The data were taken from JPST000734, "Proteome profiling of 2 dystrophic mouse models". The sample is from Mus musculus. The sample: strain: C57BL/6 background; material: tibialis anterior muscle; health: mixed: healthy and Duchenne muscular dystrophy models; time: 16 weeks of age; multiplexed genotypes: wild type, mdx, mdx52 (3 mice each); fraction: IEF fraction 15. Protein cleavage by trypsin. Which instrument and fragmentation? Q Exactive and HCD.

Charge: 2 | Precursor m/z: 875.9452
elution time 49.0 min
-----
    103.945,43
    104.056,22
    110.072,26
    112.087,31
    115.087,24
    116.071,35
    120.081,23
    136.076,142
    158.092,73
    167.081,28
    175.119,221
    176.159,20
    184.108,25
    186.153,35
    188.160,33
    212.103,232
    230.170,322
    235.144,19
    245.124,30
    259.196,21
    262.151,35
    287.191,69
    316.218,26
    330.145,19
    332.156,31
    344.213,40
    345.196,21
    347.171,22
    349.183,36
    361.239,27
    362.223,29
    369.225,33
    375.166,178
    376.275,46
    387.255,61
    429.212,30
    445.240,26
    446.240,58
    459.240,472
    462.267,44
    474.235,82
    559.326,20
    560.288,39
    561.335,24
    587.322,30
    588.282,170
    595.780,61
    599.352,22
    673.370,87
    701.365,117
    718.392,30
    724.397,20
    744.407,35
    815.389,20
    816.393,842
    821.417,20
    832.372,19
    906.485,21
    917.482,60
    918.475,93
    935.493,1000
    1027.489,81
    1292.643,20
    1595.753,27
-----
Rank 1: unassigned
Measured neutral mass: 1749.876 Da